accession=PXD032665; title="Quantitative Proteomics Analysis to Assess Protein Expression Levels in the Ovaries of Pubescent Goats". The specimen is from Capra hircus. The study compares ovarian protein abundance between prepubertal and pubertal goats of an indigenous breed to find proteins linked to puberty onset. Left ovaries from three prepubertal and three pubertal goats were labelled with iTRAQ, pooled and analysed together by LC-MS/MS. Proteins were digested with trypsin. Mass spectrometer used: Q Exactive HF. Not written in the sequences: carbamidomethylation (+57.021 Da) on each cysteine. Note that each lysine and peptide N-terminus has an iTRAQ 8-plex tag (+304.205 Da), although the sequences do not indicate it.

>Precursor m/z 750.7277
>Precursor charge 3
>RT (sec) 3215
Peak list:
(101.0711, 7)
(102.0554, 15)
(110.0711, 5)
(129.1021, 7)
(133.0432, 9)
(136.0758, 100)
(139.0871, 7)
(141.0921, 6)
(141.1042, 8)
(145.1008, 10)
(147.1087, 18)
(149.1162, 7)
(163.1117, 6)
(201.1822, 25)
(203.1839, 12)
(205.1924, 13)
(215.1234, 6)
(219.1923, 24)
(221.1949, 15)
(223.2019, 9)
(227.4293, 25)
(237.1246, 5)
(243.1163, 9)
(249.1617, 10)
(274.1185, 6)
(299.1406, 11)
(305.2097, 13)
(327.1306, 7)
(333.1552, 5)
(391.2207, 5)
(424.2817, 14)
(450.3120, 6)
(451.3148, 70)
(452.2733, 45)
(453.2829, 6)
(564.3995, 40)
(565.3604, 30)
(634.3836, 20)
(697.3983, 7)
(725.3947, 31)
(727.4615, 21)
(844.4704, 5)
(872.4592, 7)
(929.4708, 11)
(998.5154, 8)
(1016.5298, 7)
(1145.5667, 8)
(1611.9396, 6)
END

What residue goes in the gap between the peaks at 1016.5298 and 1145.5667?
Spacing 129.0369 -> glutamate (E), residue mass 129.0426.

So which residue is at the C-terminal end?
Residue: lysine (K).

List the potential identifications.
FLCFGSEGGTYYIK (99%)

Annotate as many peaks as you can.
451.3148  y1
564.3995  y2
727.4615  y3
452.2733  b1
565.3604  b2
725.3947  b3
872.4592  b4
929.4708  b5
1016.5298  b6
1145.5667  b7
998.5154  b6-H2O
424.2817  a1
697.3983  a3
844.4704  a4
274.1185  internal LC
327.1306  internal YY
102.0554  immonium E
133.0432  immonium C(cam)
136.0758  immonium Y
305.2097  whole tag

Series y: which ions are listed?
y1, y2 and y3.

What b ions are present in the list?
b1, b2, b3, b4, b5, b6 and b7.

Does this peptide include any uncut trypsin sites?
The peptide contains none.

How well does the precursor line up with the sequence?
Error in ppm: -1.7 (calculated m/z 750.7290).